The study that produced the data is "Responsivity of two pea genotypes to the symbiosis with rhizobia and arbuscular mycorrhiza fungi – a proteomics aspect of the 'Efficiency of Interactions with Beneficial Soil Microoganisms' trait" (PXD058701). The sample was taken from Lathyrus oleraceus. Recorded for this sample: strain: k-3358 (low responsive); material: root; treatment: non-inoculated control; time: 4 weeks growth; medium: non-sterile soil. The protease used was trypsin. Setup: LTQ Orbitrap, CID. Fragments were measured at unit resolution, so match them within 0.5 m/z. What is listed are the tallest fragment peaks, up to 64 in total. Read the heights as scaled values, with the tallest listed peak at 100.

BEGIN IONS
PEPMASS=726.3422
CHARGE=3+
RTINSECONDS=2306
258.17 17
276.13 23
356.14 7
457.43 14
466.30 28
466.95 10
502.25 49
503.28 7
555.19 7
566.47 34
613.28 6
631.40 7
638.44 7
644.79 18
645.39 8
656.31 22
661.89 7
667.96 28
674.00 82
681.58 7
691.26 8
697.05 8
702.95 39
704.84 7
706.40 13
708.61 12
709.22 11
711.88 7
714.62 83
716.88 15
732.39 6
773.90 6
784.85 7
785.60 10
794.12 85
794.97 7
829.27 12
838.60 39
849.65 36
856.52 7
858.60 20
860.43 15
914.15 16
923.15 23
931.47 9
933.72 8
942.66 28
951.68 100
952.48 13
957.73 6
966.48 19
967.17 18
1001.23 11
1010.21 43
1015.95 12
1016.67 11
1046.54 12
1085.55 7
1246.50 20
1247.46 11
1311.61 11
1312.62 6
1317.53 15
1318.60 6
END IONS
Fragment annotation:
276.13  y2 +EK
502.25  y4 +PE
732.39  y6 +TE
860.43  y7 +K
931.47  y8 +A
466.30  y8^2
566.47  y10^2 +AE
681.58  y12^2 +TE
794.12  y14^2 +PK
858.60  y15^2 +E
923.15  y16^2 +E
966.48  y17^2 +S
644.79  y17^3
1010.21  y18^2 +S
674.00  y18^3
702.95  y19^3 +S
1046.54  b10
1246.50  b12 +AE
1317.53  b13 +A
773.90  b15^2 +KT
838.60  b16^2 +E
951.68  b18^2 +PE
1015.95  b19^2 +E
258.17  y2-H2O
613.28  y5-H2O
784.85  y14-H2O^2
914.15  y16-H2O^2
714.62  b14-H2O^2
829.27  b16-H2O^2
503.28  y4 isotope
1247.46  b12 isotope
1318.60  b13 isotope
Best match: ASSSEEPKTEAEAKTEPEEK (0.99)
Modified residues: none
Formula: C89H145N23O40
Calculated monoisotopic mass: 2176.0019 Da
Precursor mass error: +1.3 ppm
Intensity explained: 70%
Backbone bonds with an ion: 15 of 19
Residues whose order the peaks leave open: P7-K8, T9-E10, A11-E12, P17-E18